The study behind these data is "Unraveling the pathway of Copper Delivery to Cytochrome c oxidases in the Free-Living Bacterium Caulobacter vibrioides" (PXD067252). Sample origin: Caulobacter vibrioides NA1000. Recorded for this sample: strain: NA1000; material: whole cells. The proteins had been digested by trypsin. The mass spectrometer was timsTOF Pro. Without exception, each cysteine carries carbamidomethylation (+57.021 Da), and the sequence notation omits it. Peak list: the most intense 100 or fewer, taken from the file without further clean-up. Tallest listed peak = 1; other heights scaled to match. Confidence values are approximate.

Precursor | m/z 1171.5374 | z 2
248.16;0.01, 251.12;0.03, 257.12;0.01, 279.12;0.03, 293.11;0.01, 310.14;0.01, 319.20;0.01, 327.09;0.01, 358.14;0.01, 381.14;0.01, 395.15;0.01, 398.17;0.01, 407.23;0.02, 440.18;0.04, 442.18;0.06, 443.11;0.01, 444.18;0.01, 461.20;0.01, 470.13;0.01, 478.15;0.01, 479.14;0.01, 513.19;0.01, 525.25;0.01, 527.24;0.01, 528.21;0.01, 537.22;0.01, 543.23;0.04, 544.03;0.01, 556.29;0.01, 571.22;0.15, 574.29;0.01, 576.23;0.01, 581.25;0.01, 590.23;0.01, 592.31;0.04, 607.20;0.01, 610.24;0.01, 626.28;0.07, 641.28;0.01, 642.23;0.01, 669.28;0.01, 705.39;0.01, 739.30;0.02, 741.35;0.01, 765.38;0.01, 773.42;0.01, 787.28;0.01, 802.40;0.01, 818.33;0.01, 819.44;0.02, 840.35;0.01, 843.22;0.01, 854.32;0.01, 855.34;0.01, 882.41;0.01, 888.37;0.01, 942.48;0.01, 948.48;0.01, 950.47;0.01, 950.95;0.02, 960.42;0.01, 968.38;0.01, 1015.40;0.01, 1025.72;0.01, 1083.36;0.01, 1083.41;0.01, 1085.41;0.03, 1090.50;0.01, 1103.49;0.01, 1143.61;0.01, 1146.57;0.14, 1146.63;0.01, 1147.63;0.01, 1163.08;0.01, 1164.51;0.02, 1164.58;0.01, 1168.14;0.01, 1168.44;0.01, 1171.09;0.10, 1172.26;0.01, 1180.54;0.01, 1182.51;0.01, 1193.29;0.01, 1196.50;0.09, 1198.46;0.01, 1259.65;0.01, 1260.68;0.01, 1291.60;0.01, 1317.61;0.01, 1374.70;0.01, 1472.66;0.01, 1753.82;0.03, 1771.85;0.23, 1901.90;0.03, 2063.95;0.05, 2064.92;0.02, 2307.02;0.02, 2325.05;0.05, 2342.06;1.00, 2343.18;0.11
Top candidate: MFYEPADNDLPTENIWSTAK (prob. 50%); alternatively MFYEPADNDLPTENLWSTAK (prob. 50%)
Precursor neutral mass: 2341.060 Da
What each peak is for the first candidate:
mz,ion
251.12,a2+
279.12,b2+
319.20,y3+
398.17,int(PADN)
442.18,b3+
461.20,int(YEPA)
513.19,int(PADND)
543.23,a4+
571.22,b4+
574.29,y5-H2O+
592.31,y5+
626.28,int(PADNDL)
705.39,y6+
739.30,b6+
802.40,y7-NH3+
819.44,y7+
948.48,y8+
950.95,y17++
968.38,b8+
1083.41,b9+
1146.57,y10+
1196.50,b10+
1259.65,y11+
1374.70,y12+
1753.82,y16-H2O+
1771.85,y16+
2063.95,y18+
2342.06,prec+